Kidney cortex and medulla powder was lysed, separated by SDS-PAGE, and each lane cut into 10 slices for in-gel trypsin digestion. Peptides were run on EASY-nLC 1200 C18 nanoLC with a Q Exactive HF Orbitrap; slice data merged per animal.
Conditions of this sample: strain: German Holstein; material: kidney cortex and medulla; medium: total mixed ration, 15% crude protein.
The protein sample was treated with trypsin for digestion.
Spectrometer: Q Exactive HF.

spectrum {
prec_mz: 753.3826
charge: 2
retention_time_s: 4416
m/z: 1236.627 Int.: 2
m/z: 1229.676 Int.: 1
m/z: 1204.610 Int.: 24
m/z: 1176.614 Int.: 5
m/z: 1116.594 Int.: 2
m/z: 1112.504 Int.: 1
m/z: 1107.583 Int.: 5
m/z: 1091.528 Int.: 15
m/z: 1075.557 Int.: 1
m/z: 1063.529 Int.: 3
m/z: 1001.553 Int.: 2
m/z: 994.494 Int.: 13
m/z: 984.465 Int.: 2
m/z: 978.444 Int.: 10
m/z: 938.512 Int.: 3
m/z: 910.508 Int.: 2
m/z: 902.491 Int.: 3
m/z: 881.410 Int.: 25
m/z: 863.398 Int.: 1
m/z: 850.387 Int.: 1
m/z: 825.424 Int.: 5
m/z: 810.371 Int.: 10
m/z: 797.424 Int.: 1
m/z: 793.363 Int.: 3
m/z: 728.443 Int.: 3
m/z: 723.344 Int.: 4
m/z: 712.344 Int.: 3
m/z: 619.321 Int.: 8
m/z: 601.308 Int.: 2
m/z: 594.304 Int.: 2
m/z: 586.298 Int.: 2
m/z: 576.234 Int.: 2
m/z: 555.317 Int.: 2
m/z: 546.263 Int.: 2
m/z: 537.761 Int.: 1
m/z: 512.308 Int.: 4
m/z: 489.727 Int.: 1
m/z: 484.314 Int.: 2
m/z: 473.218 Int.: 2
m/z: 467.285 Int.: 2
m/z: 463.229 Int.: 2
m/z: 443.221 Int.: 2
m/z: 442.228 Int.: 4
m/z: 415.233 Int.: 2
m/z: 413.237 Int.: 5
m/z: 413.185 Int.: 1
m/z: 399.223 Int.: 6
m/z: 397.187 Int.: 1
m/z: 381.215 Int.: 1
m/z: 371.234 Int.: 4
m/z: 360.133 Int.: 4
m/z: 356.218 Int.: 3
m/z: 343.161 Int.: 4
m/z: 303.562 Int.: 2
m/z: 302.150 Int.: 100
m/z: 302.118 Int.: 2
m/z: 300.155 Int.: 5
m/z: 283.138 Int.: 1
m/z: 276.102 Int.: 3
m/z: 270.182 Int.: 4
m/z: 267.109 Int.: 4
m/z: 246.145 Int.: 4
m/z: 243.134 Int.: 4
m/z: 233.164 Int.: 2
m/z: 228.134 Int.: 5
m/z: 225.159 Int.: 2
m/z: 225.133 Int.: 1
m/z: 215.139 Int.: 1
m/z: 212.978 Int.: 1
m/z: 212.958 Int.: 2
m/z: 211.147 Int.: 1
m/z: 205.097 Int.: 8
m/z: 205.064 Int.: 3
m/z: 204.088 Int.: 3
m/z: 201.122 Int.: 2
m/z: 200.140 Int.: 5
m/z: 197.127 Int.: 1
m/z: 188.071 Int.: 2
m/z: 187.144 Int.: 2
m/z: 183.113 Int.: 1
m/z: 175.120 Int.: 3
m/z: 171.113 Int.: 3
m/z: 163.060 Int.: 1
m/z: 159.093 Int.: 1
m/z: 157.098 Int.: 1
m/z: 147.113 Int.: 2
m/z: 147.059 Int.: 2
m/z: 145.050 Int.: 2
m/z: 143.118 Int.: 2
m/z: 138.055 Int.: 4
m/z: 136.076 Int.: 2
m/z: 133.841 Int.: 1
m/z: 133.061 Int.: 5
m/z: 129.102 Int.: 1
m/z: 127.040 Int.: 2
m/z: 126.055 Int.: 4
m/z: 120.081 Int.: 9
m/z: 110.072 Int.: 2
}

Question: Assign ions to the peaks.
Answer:
- y1 +W, 205.097
- y2 +P, 302.150
- y3 +I, 415.233
- b2 +HE, 267.109
- b4 +PV, 463.229
- b6 +GV, 619.321
- b7 +C(pam), 793.363
- b7^2, 397.187
- b8 +G, 850.387
- b9 +Q, 978.444
- b9^2, 489.727
- b10 +I, 1091.528
- b10^2, 546.263
- b11 +I, 1204.610
- b6-H2O, 601.308
- a10, 1063.529
- a11, 1176.614
- int VG-CO, 129.102
- int VG, 157.098
- int PV, 197.127
- int C(pam)GQ, 360.133
- int C(pam)GQI, 473.218
- Imm-H, 110.072
- Imm-W, 159.093

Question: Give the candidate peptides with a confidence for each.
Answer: HEPVGVC(pam)GQIIPW
Estimated confidence: 99%

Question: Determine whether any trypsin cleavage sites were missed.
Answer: No.

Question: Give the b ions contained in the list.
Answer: b2, b4, b6, b7, b8, b9, b10 and b11.